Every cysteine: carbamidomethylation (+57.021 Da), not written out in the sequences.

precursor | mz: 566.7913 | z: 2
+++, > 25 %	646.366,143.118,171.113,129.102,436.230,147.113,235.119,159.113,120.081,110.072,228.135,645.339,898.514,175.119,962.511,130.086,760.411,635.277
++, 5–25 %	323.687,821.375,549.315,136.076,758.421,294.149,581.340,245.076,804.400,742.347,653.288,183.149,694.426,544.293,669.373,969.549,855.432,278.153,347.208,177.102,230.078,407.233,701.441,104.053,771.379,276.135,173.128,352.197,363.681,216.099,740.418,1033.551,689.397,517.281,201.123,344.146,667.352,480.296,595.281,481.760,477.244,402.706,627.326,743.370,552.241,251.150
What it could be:
1. AGSLHEFLMK, 99%
Monoisotopic mass: 1131.5747 Da; Error: -5.8 ppm; Matched intensity: 22%; Bond coverage: 7 of 9; Protein match: Cytochrome P450 20A1 (DPMN_065810, A0A9D3YXV1)
Annotation:
- immonium M, 104.053
- immonium H, 110.072
- immonium F, 120.081
- y1-H2O, 129.102
- y1-NH3, 130.086
- y1, 147.113
- b3, 216.099
- y2, 278.153
- y6(2+), 402.706
- b6, 595.281
- y5, 667.352
- b7, 742.347
- y6, 804.400
- b8, 855.432
Another precursor seems to contribute: VAGFLTHLM[+15.9949]K, charge 2, m/z 566.81; its peaks: b2 171.113, b3 228.135, y2 294.149, y3 407.233, y4 544.293, y5 645.339, y6 758.421, y8 962.511, y9 1033.551

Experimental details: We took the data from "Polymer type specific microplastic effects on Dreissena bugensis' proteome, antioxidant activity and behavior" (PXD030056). The biological source of the sample is Dreissena rostriformis bugensis. Sample details: material: digestive gland. Digestion: trypsin. Measured on Q Exactive HF-X.